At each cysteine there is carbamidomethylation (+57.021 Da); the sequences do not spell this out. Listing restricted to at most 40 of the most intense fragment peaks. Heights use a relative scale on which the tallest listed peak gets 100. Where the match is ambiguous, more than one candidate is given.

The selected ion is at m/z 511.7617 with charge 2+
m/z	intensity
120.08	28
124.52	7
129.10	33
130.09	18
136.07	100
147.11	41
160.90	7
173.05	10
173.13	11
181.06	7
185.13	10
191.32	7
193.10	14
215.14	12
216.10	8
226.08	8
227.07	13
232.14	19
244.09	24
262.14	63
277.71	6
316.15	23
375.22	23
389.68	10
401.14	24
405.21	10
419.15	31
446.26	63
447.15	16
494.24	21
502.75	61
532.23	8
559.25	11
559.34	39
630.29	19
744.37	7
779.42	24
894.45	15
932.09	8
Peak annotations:
| m/z | ion |
|---|---|
| 147.11 | y1 |
| 262.14 | y2 |
| 375.22 | y3 |
| 446.26 | y4 |
| 559.34 | y5 |
| 779.42 | y7 |
| 894.45 | y8 |
| 244.09 | b2 |
| 129.10 | y1-H2O |
| 130.09 | y1-NH3 |
| 226.08 | b2-H2O |
| 227.07 | b2-NH3 |
| 447.15 | b4-NH3 |
| 630.29 | b6-H2O |
| 216.10 | a2 |
| 502.75 | precursor-H2O^2 |
| 173.05 | internal DG |
| 185.13 | internal IA |
| 405.21 | internal GYIA |
| 136.07 | imm Y |
Match: QDGYIAIDK
Match probability: 99%
Chemical formula: C45H71N11O16; Monoisotopic mass: 1021.5080 Da; Explained intensity: 70%; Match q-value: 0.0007; Organism: Caenorhabditis elegans; Observed mass: 1021.509 Da

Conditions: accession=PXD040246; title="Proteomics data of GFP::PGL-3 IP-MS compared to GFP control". The sample is from Caenorhabditis elegans. Experimental condition: material: embryos; treatment: heat stress (26 °C); extract: GFP-Trap immunoprecipitation. Enzymatic digestion was performed using trypsin. The spectra come from Orbitrap Exploris 480, and fragmentation was by HCD.